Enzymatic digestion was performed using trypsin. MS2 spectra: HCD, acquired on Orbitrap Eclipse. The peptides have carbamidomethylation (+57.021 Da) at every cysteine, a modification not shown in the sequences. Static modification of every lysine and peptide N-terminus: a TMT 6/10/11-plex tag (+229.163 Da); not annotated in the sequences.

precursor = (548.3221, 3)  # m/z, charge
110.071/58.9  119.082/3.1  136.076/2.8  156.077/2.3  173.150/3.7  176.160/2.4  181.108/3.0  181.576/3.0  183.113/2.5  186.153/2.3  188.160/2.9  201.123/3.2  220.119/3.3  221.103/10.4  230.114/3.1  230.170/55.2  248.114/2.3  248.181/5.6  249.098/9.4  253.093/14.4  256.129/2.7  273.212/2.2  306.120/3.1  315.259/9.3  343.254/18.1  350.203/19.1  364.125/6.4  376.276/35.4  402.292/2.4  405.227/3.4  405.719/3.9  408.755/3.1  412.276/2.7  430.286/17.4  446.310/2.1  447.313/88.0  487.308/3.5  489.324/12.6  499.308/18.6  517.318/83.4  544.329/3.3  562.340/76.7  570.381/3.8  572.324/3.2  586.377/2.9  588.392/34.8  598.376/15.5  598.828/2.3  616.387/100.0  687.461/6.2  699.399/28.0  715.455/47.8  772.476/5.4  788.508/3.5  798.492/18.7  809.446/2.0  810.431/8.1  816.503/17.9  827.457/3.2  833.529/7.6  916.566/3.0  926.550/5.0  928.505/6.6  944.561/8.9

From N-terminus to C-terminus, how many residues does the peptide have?
Residue count: 11.

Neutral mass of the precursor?
Neutral mass = 3 × (m/z − 1.00728) = 1641.944 Da.

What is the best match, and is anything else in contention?
LSSVVTQHDAK - secure

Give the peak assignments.
110.071: imm H, 183.113: internal-VT-H2O, 201.123: internal-VT, 230.114: internal-TQ, 230.170: tag ion, 253.093: internal-HD, 315.259: a1, 343.254: b1, 350.203: y4++, 376.276: y1, 402.292: a2, 405.227: y5-H2O++, 405.719: y5-NH3++, 412.276: b2-H2O, 430.286: b2, 447.313: y2, 489.324: a3, 499.308: b3-H2O, 517.318: b3, 544.329: y3-H2O, 562.340: y3, 588.392: a4, 598.376: b4-H2O, 598.828: b9++, 616.387: b4, 687.461: a5, 699.399: y4, 715.455: b5, 788.508: a6, 798.492: b6-H2O, 809.446: y5-H2O, 810.431: y5-NH3, 816.503: b6, 827.457: y5, 916.566: a7, 926.550: b7-H2O, 928.505: y6, 944.561: b7